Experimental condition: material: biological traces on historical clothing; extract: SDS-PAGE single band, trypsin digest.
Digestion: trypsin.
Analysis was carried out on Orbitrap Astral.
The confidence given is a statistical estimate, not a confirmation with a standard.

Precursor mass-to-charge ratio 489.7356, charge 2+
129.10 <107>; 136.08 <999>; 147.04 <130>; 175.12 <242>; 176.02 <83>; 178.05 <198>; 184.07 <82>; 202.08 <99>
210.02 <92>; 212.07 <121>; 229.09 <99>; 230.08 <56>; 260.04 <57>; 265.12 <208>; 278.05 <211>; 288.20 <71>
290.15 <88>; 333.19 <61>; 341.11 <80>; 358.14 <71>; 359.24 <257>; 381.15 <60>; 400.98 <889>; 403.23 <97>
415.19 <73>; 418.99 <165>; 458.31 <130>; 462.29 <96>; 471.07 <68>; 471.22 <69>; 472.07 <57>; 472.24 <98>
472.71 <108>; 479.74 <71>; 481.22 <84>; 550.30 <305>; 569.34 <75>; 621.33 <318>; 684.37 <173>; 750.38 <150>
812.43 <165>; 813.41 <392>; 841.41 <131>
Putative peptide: NNEAFLDR - low; alternatively NNEAFIDR - low
Leucine and isoleucine cannot be told apart here.
Neutral mass: 977.457 Da
Assignments (first sequence): 175.12 y1, 212.07 b2-17, 229.09 b2, 290.15 y2, 341.11 b3-17, 358.14 b3, 403.23 y3, 481.22 precursor-17^2+, 550.30 y4, 621.33 y5, 750.38 y6